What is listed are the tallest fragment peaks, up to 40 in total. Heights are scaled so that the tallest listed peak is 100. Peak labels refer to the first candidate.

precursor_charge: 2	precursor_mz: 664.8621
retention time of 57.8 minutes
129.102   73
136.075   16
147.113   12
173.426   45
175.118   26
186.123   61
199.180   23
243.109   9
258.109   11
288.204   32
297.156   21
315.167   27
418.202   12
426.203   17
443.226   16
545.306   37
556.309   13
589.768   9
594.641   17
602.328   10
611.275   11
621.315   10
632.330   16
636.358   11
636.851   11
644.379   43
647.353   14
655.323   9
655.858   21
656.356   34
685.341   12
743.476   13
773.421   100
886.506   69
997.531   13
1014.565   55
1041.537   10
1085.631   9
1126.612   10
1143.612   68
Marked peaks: y1 +R 175.12 | y2 +L 288.20 | y4 +QE 545.31 | y5 +V 644.38 | y6 +E 773.42 | y7 +I 886.51 | y8 +Q 1014.57 | y9 +E 1143.61 | y10++ +K 636.36 | b2 +GK 186.12 | b3 +E 315.17 | b4 +Q 443.23 | b5 +I 556.31 | b6 +E 685.34 | b9 +VQE 1041.54 | y8-NH3 997.53 | b3-H2O 297.16 | b4-NH3 426.20 | prec-H2O++ 655.86 | prec-NH3++ 656.36 | int. EQ 258.11
Likeliest peptide: GKEQIEVQELR (secure, 99%)
Modified residues: none
Elemental formula: C56H97N17O20
Monoisotopic mass: 1327.7096 Da
Precursor mass error: +0.1 ppm
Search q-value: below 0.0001
Source protein: Elongation factor G (ABID13_001107, A0A3E2VL23)
Taxon: Enterocloster citroniae
Order not shown by the fragments: Q8-E9

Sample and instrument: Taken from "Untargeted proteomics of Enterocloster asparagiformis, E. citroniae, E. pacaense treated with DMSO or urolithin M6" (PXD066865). The sample: material: cell lysate; treatment: vehicle (DMSO); time: 4 h. The protease here was trypsin. The spectra were recorded on Orbitrap Fusion.